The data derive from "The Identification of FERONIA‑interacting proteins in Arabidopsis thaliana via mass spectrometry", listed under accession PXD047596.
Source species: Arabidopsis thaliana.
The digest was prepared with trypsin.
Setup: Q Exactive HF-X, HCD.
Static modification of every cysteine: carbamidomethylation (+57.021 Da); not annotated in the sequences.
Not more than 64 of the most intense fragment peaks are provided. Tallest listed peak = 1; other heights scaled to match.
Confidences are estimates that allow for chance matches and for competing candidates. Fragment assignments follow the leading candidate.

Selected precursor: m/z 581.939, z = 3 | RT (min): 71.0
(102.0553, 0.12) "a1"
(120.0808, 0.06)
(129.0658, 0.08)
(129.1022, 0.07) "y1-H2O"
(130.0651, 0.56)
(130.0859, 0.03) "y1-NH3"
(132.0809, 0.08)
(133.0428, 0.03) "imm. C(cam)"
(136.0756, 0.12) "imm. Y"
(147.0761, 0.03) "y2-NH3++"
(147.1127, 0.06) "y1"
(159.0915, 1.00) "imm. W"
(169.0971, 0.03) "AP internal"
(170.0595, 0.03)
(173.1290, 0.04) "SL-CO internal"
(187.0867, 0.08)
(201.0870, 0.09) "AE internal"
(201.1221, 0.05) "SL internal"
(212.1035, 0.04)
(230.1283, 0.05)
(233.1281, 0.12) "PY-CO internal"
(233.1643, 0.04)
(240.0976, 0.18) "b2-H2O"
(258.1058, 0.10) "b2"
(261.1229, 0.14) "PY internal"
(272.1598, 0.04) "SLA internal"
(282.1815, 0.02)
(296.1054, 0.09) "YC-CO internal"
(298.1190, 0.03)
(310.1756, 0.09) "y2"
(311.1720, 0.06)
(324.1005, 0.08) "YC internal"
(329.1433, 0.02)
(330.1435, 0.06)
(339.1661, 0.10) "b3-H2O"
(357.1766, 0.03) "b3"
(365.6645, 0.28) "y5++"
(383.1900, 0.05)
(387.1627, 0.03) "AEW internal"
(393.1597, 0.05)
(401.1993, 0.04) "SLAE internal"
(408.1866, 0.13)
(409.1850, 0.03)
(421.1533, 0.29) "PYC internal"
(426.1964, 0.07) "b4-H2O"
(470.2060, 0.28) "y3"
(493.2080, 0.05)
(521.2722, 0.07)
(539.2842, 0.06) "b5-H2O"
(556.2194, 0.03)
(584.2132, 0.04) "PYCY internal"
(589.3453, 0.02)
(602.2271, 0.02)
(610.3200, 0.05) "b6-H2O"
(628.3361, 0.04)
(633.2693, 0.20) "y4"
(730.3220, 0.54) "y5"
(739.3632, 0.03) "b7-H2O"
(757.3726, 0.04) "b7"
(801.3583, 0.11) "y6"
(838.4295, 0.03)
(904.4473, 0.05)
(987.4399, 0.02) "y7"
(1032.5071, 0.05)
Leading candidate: EQVSLAEWAPYCYK
Confidence: very strong, 99%
Runners-up: none in contention
Calculated monoisotopic mass: 1742.7974 Da; Intensity explained: 72%; Order not fixed by the main ion series: E1-Q2, S4-E7